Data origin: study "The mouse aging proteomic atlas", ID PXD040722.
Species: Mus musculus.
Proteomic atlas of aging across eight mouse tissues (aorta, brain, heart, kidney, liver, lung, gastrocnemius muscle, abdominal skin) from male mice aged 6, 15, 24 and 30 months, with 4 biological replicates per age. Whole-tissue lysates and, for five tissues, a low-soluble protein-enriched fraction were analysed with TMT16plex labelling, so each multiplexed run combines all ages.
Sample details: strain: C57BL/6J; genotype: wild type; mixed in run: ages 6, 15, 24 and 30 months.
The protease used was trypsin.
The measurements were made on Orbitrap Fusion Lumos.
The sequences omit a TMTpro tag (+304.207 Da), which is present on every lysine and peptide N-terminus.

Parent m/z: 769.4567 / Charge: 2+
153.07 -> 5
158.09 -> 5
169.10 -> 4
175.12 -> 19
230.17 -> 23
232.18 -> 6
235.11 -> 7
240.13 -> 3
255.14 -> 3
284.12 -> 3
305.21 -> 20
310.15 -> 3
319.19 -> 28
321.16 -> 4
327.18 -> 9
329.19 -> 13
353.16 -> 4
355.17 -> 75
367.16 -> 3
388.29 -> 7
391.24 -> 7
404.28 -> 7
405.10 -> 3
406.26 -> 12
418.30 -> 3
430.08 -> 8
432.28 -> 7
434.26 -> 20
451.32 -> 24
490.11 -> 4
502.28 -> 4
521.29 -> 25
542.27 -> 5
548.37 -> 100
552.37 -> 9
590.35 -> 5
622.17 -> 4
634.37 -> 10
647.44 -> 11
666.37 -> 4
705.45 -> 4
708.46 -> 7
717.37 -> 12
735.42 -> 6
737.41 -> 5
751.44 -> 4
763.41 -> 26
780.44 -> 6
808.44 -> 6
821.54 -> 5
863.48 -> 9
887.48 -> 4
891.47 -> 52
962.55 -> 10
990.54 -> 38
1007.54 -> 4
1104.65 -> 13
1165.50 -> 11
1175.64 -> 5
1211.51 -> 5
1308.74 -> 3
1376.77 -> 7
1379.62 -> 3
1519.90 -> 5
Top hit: TDLEQVPK
Assignment confidence: 0.99
Modifications: only the fixed ones
Intensity explained: 45%
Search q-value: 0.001
From protein: Vacuolar protein sorting-associated protein 54 (Vps54, Q5SPW0)
Observed mass: 1536.899 Da
Order not fixed by the main ion series: none
Peak identities:
153.07 -> 5 ?
158.09 -> 5 ?
169.10 -> 4 ?
175.12 -> 19 ?
230.17 -> 23 ?
232.18 -> 6 ?
235.11 -> 7 ?
240.13 -> 3 ?
255.14 -> 3 ?
284.12 -> 3 ?
305.21 -> 20 whole tag
310.15 -> 3 ?
319.19 -> 28 ?
321.16 -> 4 ?
327.18 -> 9 ?
329.19 -> 13 ?
353.16 -> 4 ?
355.17 -> 75 ?
367.16 -> 3 ?
388.29 -> 7 ?
391.24 -> 7 ?
404.28 -> 7 ?
405.10 -> 3 ?
406.26 -> 12 b1
418.30 -> 3 ?
430.08 -> 8 ?
432.28 -> 7 ?
434.26 -> 20 ?
451.32 -> 24 y1
490.11 -> 4 ?
502.28 -> 4 ?
521.29 -> 25 b2
542.27 -> 5 ?
548.37 -> 100 y2
552.37 -> 9 ?
590.35 -> 5 ?
622.17 -> 4 ?
634.37 -> 10 b3
647.44 -> 11 y3
666.37 -> 4 ?
705.45 -> 4 ?
708.46 -> 7 ?
717.37 -> 12 ?
735.42 -> 6 a4
737.41 -> 5 ?
751.44 -> 4 ?
763.41 -> 26 b4
780.44 -> 6 ?
808.44 -> 6 ?
821.54 -> 5 ?
863.48 -> 9 a5
887.48 -> 4 ?
891.47 -> 52 b5
962.55 -> 10 a6
990.54 -> 38 b6
1007.54 -> 4 ?
1104.65 -> 13 ?
1165.50 -> 11 ?
1175.64 -> 5 ?
1211.51 -> 5 ?
1308.74 -> 3 ?
1376.77 -> 7 ?
1379.62 -> 3 ?
1519.90 -> 5 ?